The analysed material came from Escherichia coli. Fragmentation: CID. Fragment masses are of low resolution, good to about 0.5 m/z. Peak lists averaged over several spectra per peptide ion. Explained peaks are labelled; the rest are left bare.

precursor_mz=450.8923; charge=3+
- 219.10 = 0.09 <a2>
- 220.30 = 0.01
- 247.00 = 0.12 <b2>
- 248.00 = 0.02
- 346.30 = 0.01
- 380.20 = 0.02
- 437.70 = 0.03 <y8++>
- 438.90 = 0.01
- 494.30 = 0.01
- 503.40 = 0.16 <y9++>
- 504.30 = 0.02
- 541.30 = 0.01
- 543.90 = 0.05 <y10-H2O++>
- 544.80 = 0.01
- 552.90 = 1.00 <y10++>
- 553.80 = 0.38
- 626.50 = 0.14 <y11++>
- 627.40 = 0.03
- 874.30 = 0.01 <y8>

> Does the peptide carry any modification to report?
No, there is none to report.

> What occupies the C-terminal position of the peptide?
R = arginine.

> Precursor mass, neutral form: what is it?
1349.655 Da, calculated as (m/z − 1.00728) × 3.

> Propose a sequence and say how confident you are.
{"VFVMDAFGTAHR": 0.99}

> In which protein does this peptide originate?
Phosphoglycerate kinase (pgk, P0A799), residues 135 to 146.

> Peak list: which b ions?
b2.

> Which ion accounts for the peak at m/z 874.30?
m/z 874.30, ion y8, the last 8 residues (DAFGTAHR), charge 1+.

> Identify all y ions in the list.
y8, y9, y10 and y11.